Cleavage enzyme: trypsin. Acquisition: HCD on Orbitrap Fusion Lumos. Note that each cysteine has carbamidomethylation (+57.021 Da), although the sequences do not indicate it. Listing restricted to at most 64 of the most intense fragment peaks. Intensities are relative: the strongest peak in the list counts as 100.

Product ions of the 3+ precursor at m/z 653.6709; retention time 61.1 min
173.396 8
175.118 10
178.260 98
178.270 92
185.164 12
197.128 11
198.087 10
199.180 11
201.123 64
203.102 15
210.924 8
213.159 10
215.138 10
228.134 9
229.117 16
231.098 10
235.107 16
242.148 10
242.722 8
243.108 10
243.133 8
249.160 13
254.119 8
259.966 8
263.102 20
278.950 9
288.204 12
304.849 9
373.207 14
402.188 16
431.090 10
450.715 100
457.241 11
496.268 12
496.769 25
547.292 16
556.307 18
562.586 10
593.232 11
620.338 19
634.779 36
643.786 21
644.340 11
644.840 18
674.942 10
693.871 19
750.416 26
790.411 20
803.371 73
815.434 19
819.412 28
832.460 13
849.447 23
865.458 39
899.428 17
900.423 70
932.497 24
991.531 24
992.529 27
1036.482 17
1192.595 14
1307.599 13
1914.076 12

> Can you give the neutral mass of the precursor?
1957.991 Da, i.e. (m/z − 1.00728) × 3.

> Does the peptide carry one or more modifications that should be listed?
The answer is no.

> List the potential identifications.
ITNQVIYLNPPIEECR (almost certain)

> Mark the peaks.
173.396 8 unknown
175.118 10 y1
178.260 98 unknown
178.270 92 unknown
185.164 12 unknown
197.128 11 b2-H2O
198.087 10 unknown
199.180 11 unknown
201.123 64 unknown
203.102 15 unknown
210.924 8 unknown
213.159 10 unknown
215.138 10 b2
228.134 9 unknown
229.117 16 unknown
231.098 10 unknown
235.107 16 unknown
242.148 10 unknown
242.722 8 unknown
243.108 10 unknown
243.133 8 unknown
249.160 13 unknown
254.119 8 unknown
259.966 8 unknown
263.102 20 unknown
278.950 9 unknown
288.204 12 unknown
304.849 9 unknown
373.207 14 unknown
402.188 16 y6 2+
431.090 10 unknown
450.715 100 y7 2+
457.241 11 b4
496.268 12 unknown
496.769 25 unknown
547.292 16 unknown
556.307 18 b5
562.586 10 unknown
593.232 11 y4
620.338 19 unknown
634.779 36 unknown
643.786 21 unknown
644.340 11 unknown
644.840 18 unknown
674.942 10 unknown
693.871 19 unknown
750.416 26 unknown
790.411 20 unknown
803.371 73 y6
815.434 19 b7-NH3
819.412 28 unknown
832.460 13 b7
849.447 23 unknown
865.458 39 unknown
899.428 17 unknown
900.423 70 y7
932.497 24 unknown
991.531 24 unknown
992.529 27 unknown
1036.482 17 unknown
1192.595 14 unknown
1307.599 13 unknown
1914.076 12 unknown

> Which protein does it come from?
Cytoplasmic dynein 1 heavy chain 1 (DYNC1H1, A0A2I3M4W4, Papio anubis), residues 964 to 979.

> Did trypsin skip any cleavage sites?
Missed cleavages: none.

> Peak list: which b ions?
b2, b4, b5 and b7.

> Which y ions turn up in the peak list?
y1, y4, y6 and y7.